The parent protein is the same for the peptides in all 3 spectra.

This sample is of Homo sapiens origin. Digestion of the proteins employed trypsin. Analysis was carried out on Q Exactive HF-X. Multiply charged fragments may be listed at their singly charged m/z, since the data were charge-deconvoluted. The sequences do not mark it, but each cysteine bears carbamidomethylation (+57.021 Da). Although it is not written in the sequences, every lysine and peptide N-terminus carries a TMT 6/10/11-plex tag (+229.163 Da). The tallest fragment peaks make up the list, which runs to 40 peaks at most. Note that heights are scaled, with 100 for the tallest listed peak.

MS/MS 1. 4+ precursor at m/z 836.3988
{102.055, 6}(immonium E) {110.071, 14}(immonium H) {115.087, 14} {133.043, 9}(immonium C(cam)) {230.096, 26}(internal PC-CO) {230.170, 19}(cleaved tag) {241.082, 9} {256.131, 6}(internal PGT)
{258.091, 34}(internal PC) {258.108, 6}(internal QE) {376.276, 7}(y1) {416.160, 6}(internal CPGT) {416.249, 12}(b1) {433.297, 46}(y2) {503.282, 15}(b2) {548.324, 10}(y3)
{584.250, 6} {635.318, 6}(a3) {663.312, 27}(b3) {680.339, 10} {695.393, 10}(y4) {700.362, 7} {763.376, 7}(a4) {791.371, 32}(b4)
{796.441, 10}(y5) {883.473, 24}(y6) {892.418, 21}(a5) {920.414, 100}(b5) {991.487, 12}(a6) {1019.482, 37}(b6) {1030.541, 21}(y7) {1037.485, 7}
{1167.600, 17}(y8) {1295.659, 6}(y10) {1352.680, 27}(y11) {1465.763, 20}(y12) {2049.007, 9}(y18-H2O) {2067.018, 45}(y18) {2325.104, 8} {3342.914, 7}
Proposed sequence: WSCQEVPCPGTCSVLGGAHFSTFDGK (firm)

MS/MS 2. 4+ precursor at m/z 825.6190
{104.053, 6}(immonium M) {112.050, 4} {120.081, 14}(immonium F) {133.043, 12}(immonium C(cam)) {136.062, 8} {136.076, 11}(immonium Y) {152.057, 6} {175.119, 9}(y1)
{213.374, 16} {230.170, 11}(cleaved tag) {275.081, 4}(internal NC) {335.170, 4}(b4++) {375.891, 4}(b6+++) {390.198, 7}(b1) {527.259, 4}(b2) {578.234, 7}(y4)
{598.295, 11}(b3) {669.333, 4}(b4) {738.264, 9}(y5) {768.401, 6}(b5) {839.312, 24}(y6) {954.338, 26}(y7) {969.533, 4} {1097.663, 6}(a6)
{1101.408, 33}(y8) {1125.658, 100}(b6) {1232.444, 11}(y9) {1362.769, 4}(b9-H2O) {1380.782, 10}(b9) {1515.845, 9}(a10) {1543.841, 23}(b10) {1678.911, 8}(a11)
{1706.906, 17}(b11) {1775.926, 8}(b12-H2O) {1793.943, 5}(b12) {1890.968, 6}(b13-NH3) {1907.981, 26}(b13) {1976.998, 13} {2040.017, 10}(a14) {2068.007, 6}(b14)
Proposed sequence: CHAAVKPGTYYSNCMFDTCNCER (firm)

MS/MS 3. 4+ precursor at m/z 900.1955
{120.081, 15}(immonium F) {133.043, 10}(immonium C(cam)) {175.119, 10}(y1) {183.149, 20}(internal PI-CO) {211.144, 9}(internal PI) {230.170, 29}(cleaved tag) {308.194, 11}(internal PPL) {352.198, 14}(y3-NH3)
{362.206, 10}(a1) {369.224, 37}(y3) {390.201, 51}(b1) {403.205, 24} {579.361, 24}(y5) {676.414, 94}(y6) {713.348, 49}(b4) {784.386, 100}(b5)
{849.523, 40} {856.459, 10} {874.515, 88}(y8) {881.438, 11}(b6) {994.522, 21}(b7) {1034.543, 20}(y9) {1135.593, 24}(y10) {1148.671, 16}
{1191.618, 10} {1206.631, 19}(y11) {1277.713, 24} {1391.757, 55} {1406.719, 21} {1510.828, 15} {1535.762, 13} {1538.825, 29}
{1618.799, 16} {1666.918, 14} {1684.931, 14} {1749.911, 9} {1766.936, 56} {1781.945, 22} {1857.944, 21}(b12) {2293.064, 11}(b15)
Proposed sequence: CPPEAPIFDEDKM(+15.99)QCVATCPTPPLPPR (firm)

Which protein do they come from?
Mucin-5AC (MUC5AC, P98088).